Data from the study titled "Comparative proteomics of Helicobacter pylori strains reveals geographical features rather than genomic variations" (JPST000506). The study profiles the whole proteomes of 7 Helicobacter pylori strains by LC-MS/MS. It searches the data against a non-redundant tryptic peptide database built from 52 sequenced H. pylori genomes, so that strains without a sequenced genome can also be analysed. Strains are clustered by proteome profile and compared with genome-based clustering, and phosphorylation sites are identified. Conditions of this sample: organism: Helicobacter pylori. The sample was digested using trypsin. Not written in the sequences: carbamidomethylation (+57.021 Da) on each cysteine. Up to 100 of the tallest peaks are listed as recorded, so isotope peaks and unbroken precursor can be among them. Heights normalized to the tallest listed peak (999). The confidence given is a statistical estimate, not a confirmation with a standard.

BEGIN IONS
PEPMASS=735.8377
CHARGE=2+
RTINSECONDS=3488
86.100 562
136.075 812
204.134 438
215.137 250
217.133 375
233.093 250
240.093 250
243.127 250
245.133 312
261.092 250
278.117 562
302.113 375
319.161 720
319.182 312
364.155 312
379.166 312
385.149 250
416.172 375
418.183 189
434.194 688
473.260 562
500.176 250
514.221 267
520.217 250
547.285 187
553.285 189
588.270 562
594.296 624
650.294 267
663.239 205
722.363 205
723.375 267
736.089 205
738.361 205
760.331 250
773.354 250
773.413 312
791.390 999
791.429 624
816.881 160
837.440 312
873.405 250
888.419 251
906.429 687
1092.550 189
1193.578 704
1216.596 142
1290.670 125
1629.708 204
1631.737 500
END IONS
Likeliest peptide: YNTWDPFLDN[Deamidated]GK
Probability: 0.99
Formula: C68H91N15O22 | Calculated monoisotopic mass: 1469.6463 Da | Precursor mass error: +9.9 ppm | Backbone bonds with an ion: 8 of 11 | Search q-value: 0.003
Explained peaks: 791.390 [y(7)], 136.075 [immonium Y], 319.161 [y(3)], 1193.578 [y(10)], 434.194 [y(4)], 906.429 [y(8)], 86.100 [immonium L/I], 278.117 [b(2)], 588.270 [y(10)-H2O++], 204.134 [y(2)], 416.172 [y(4)-H2O], 379.166 [b(3)], 888.419 [y(8)-H2O], 261.092 [b(2)-NH3], 663.239 [b(5)-NH3], 547.285 [y(5)]